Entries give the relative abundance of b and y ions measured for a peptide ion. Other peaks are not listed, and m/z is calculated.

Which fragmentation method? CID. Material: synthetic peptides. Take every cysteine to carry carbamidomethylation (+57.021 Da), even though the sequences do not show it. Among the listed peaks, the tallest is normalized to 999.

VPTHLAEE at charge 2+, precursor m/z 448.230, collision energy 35
148.060:280 "y1"
197.128:50 "b2"
277.103:100 "y2"
298.176:10 "b3"
310.182:30 "b6^2+"
348.140:100 "y3"
374.703:350 "b7^2+"
398.695:999 "y7^2+"
435.235:80 "b4"
461.224:40 "y4"
548.319:190 "b5"
598.283:20 "y5"
619.356:480 "b6"
699.331:170 "y6"
748.399:739 "b7"
796.384:300 "y7"

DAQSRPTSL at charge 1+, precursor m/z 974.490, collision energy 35
402.162:10 "b4"
417.234:40 "y4"
558.263:120 "b5"
660.367:20 "y6"
756.363:10 "b7"
788.426:20 "y7"
843.396:40 "b8"
859.463:999 "y8"

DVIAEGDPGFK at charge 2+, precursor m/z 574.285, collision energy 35
215.103:280 "b2"
310.656:10 "y6^2+"
328.187:410 "b3"
351.203:10 "y3"
399.224:280 "b4"
410.695:20 "y8^2+"
448.255:310 "y4"
467.237:999 "y9^2+"
516.772:210 "y10^2+"
528.266:490 "b5"
563.282:160 "y5"
585.288:50 "b6"
620.304:839 "y6"
700.315:170 "b7"
749.346:579 "y7"
820.384:989 "y8"
854.389:10 "b9"
933.468:290 "y9"
1001.457:50 "b10"

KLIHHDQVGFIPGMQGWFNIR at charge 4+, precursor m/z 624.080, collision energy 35
275.161:10 "y4^2+"
288.203:40 "y2"
343.526:10 "b9^3+"
355.270:20 "b3"
368.200:80 "y5^2+"
372.711:10 "b6^2+"
396.711:60 "y6^2+"
402.246:160 "y3"
436.741:10 "b7^2+"
460.741:180 "y7^2+"
462.594:30 "b12^3+"
481.602:100 "b13^3+"
486.275:20 "b8^2+"
492.329:40 "b4"
525.282:160 "b14^3+"
526.261:60 "y8^2+"
549.314:589 "y4"
554.771:10 "y9^2+"
567.968:290 "b15^3+"
586.975:649 "b16^3+"
588.320:210 "b10^2+"
603.298:280 "y10^2+"
629.388:20 "b5"
644.862:999 "b11^2+"
649.002:310 "b17^3+"
659.840:30 "y11^2+"
693.388:30 "b12^2+"
698.024:170 "b18^3+"
713.683:30 "y18^3+"
721.899:899 "b13^2+"
733.374:30 "y12^2+"
735.394:310 "y5"
736.039:120 "b19^3+"
744.415:20 "b6"
751.378:10 "y19^3+"
773.733:230 "b20^3+"
787.419:609 "b14^2+"
789.072:20 "y20^3+"
792.415:569 "y6"
811.419:20 "y14^2+"
851.448:260 "b15^2+"
872.474:20 "b7"
879.959:529 "b16^2+"
920.474:130 "y7"
972.999:30 "b17^2+"
1001.491:20 "y17^2+"

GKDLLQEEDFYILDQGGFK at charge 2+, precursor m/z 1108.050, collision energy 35
351.203:67 "y3"
408.224:100 "y4"
414.235:67 "b4"
514.748:100 "b9^2+"
520.774:100 "y9^2+"
527.319:100 "b5"
536.283:533 "y5"
588.283:100 "b10^2+"
594.308:133 "y10^2+"
651.310:533 "y6"
655.377:300 "b6"
669.814:67 "b11^2+"
716.343:100 "y12^2+"
726.356:67 "b12^2+"
764.394:999 "y7"
784.420:333 "b7"
840.412:133 "b14^2+"
844.894:67 "y14^2+"
877.478:733 "y8"
901.436:133 "y15^2+"
904.441:200 "b15^2+"
913.463:433 "b8"
932.952:100 "b16^2+"
957.978:67 "y16^2+"
961.463:166 "b17^2+"
1015.491:200 "y17^2+"
1028.490:699 "b9"
1034.997:200 "b18^2+"
1040.541:666 "y9"
1079.539:733 "y18^2+"
1175.558:300 "b10"
1187.609:932 "y10"
1302.636:666 "y11"
1338.621:500 "b11"
1431.679:666 "y12"
1451.705:733 "b12"
1560.722:766 "y13"
1564.789:599 "b13"
1679.816:799 "b14"
1688.780:400 "y14"
1801.864:233 "y15"
1807.875:100 "b15"
1864.896:67 "b16"
1914.948:67 "y16"
1921.918:33 "b17"

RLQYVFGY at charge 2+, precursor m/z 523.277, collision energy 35
182.081:420 "y1"
239.103:400 "y2"
270.192:20 "b2"
330.695:10 "b5^2+"
386.171:819 "y3"
398.251:150 "b3"
404.229:40 "b6^2+"
432.740:160 "b7^2+"
485.239:90 "y4"
561.314:110 "b4"
648.303:120 "y5"
660.383:999 "b5"
776.361:20 "y6"
807.451:779 "b6"
864.473:450 "b7"

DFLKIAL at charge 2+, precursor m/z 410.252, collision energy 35
132.102:60 "y1"
203.139:30 "y2"
263.103:490 "b2"
316.223:30 "y3"
344.705:40 "b6^2+"
352.739:20 "y6^2+"
376.187:110 "b3"
444.318:230 "y4"
504.282:20 "b4"
557.402:999 "y5"
617.366:30 "b5"
688.403:170 "b6"

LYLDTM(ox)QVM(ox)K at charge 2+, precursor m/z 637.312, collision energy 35
277.155:569 "b2"
294.148:150 "y2"
385.183:40 "y6^2+"
390.239:180 "b3"
393.217:100 "y3"
499.238:649 "y8^2+"
505.266:180 "b4"
521.275:130 "y4"
580.770:250 "y9^2+"
606.313:50 "b5"
668.311:160 "y5"
753.349:50 "b6"
769.358:350 "y6"
881.407:70 "b7"
884.385:809 "y7"
980.476:170 "b8"
997.469:999 "y8"
1127.511:150 "b9"
1160.533:30 "y9"

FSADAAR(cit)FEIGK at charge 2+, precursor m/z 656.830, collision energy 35
204.134:290 "y2"
235.108:190 "b2"
306.145:50 "b3"
317.218:360 "y3"
375.711:20 "y6^2+"
421.172:330 "b4"
446.261:440 "y4"
446.748:170 "y8^2+"
492.209:330 "b5"
504.261:20 "y9^2+"
539.780:310 "y10^2+"
563.246:310 "b6"
583.296:40 "y11^2+"
583.777:40 "b11^2+"
593.329:999 "y5"
720.331:270 "b7"
750.414:629 "y6"
821.452:859 "y7"
867.400:150 "b8"
892.489:450 "y8"
996.442:240 "b9"
1007.516:450 "y9"
1078.553:420 "y10"
1109.526:529 "b10"
1165.585:50 "y11"
1166.548:140 "b11"

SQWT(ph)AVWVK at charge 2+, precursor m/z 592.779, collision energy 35
216.098:300 "b2"
246.181:120 "y2"
301.687:10 "y5^2+"
392.194:30 "y6^2+"
402.177:100 "b3"
432.261:999 "y3"
485.233:240 "y7^2+"
531.329:370 "y4"
549.263:160 "y8^2+"
583.191:789 "b4"
602.366:190 "y5"
654.228:80 "b5"
753.297:390 "b6"
783.380:210 "y6"
939.376:110 "b7"
969.459:949 "y7"
1038.444:180 "b8"

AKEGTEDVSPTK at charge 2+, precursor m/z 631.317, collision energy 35
200.139:160 "b2"
248.160:50 "y2"
329.182:210 "b3"
345.213:400 "y3"
386.203:40 "b4"
415.698:20 "b8^2+"
432.245:370 "y4"
459.214:10 "b9^2+"
487.251:60 "b5"
531.314:539 "y5"
531.751:160 "y10^2+"
558.264:20 "b11^2+"
595.799:290 "y11^2+"
616.294:100 "b6"
646.341:170 "y6"
731.321:380 "b7"
775.383:190 "y7"
830.389:260 "b8"
876.431:150 "y8"
917.421:360 "b9"
933.452:699 "y9"
1014.474:30 "b10"
1062.495:999 "y10"
1115.521:140 "b11"